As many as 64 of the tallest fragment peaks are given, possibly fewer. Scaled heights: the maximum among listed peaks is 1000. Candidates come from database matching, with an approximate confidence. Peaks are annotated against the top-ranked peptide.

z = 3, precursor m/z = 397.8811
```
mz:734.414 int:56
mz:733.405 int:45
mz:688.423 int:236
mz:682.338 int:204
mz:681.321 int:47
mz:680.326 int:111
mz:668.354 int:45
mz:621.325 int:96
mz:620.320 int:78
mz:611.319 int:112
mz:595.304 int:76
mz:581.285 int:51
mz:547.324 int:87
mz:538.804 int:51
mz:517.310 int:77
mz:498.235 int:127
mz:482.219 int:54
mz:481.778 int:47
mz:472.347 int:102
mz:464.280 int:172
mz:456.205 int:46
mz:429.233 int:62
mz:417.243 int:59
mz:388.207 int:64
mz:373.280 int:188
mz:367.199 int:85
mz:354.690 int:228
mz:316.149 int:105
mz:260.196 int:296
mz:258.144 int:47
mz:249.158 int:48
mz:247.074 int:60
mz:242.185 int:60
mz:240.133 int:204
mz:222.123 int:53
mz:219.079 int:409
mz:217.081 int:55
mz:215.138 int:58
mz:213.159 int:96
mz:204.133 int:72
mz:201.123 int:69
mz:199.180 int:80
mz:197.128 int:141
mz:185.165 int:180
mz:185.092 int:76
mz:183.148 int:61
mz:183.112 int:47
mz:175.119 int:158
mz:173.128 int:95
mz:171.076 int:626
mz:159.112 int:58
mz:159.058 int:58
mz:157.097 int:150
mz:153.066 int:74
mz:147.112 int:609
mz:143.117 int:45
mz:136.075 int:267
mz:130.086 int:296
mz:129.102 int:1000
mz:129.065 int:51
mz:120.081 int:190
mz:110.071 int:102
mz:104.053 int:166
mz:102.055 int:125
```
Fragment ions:
ion	m/z
y1	147.112
y2	260.196
y3	373.280
y4	472.347
y6	688.423
y9^2	538.804
b2	247.074
y1-H2O	129.102
y1-NH3	130.086
y2-H2O	242.185
y8-H2O^2	464.280
a2	219.079
internal-SEV	316.149
internal-SEVL	429.233
immonium E	102.055
immonium M	104.053
Interpretation: DMEKSEVLLK - very strong
Modified residues: none
Theoretical neutral mass: 1190.6217 Da
Error: -0.2 ppm
Explained intensity: 44%
Cleavages seen: 7 of 9
Protein: Tektin-like protein 1 (TEKTL1, Q8IYK2)
Location: 216-225

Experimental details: Species: Homo sapiens. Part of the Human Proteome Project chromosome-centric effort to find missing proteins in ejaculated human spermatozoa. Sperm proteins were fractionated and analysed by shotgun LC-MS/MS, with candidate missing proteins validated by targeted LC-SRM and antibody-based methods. Sample details: material: ejaculated spermatozoa. Enzymatic digestion was performed using trypsin. Note that fragmentation was by HCD.